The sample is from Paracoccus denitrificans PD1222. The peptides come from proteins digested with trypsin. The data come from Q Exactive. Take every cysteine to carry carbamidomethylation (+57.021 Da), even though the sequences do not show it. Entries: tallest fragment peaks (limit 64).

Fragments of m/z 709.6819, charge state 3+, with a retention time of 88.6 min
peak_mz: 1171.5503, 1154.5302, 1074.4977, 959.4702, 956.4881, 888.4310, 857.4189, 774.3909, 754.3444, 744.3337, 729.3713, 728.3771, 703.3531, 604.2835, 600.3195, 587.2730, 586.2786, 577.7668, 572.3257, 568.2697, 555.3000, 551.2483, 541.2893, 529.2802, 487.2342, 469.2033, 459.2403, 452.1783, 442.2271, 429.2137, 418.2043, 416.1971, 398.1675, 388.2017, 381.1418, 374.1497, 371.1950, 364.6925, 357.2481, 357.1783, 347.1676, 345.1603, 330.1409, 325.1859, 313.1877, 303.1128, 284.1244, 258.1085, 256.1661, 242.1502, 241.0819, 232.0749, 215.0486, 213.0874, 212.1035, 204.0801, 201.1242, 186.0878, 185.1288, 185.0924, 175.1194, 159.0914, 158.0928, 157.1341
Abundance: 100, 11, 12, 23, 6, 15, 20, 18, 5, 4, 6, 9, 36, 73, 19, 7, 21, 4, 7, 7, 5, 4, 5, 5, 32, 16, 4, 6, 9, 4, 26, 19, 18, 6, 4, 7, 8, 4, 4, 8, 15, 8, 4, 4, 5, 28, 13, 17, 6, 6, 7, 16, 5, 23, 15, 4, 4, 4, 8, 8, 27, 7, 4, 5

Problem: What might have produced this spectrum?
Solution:
1. ACALALQEVPDANAVWAGDR [99%]

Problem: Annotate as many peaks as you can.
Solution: 175.1194 = y1 | 347.1676 = y3 | 418.2043 = y4 | 604.2835 = y5 | 703.3531 = y6 | 774.3909 = y7 | 888.4310 = y8 | 959.4702 = y9 | 1074.4977 = y10 | 1171.5503 = y11 | 586.2786 = y11++ | 232.0749 = b2 | 303.1128 = b3 | 416.1971 = b4 | 487.2342 = b5 | 600.3195 = b6 | 728.3771 = b7 | 857.4189 = b8 | 956.4881 = b9 | 158.0928 = y1-NH3 | 330.1409 = y3-NH3 | 1154.5302 = y11-NH3 | 577.7668 = y11-NH3++ | 204.0801 = a2 | 388.2017 = a4 | 459.2403 = a5 | 572.3257 = a6 | 157.1341 = int. AL-CO | 185.0924 = int. PD-CO | 185.1288 = int. AL | 186.0878 = int. AN | 213.0874 = int. PD | 242.1502 = int. LQ | 256.1661 = int. ALA | 258.1085 = int. QE | 284.1244 = int. PDA | 313.1877 = int. ALQ | 345.1603 = int. CAL | 357.1783 = int. QEV | 371.1950 = int. LQE | 398.1675 = int. PDAN | 442.2271 = int. ALQE | 469.2033 = int. PDANA | 568.2697 = int. PDANAV | 159.0914 = Imm-W

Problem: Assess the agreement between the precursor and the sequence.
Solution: The error is +1.1 ppm relative to the theoretical m/z of 709.6811.